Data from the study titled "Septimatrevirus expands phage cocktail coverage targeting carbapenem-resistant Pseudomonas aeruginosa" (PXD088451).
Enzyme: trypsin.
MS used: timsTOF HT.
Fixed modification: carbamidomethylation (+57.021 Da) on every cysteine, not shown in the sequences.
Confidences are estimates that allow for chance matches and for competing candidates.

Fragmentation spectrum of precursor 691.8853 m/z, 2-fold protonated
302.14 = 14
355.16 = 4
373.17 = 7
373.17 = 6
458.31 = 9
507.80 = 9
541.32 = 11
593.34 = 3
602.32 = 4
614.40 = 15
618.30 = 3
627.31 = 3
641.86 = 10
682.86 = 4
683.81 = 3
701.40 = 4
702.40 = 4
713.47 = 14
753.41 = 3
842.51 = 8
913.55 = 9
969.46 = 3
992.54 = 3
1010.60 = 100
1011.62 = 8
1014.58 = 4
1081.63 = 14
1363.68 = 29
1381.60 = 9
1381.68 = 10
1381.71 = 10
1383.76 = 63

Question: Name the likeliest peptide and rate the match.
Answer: TAEAPAEVGVIVAR (secure)

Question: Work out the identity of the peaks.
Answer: 302.14 = b3, 355.16 = b4-H2O, 373.17 = b4, 458.31 = y4, 541.32 = y11^2, 614.40 = y6, 713.47 = y7, 842.51 = y8, 913.55 = y9, 1010.60 = y10, 1081.63 = y11

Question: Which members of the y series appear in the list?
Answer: y4, y6, y7, y8, y9, y10 and y11.